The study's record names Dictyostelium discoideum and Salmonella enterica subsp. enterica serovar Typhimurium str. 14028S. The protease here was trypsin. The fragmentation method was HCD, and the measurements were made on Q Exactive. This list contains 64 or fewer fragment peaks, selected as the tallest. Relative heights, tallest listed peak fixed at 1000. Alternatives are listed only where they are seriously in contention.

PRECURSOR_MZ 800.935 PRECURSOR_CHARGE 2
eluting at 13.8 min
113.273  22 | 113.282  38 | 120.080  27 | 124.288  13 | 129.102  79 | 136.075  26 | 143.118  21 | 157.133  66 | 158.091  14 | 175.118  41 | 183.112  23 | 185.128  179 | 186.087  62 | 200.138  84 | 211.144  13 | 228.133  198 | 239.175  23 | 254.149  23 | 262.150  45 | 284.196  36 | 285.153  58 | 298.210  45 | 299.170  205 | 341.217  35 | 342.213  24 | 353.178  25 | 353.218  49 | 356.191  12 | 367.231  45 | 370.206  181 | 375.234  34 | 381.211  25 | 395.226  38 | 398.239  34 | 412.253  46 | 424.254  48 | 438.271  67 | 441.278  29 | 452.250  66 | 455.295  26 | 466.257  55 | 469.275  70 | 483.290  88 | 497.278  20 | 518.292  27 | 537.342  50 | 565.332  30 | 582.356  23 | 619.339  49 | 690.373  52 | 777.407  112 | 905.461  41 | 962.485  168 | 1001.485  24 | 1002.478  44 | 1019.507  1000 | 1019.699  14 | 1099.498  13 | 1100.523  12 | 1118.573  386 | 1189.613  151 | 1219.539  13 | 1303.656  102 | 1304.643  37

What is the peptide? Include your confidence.
LALNAVGGQSATE(+14.02)LSR
P(correct): 90%
Alternatives: none close

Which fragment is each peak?
y1 (175.118), y2 (262.150), y3 (375.234), y4 (518.292), y5 (619.339), y6 (690.373), y7 (777.407), y8 (905.461), y9 (962.485), y10 (1019.507), y11 (1118.573), y12 (1189.613), y13 (1303.656), b2 (185.128), b3 (298.210), b4 (412.253), b5 (483.290), b6 (582.356), y1-NH3 (158.091), y10-NH3 (1002.478), b4-NH3 (395.226), b6-NH3 (565.332), a2 (157.133), a5 (455.295), int NA (186.087), int LN-CO (200.138), int LN (228.133), int NAV (285.153), int ALN (299.170), int ALNA (370.206), int LNAV (398.239)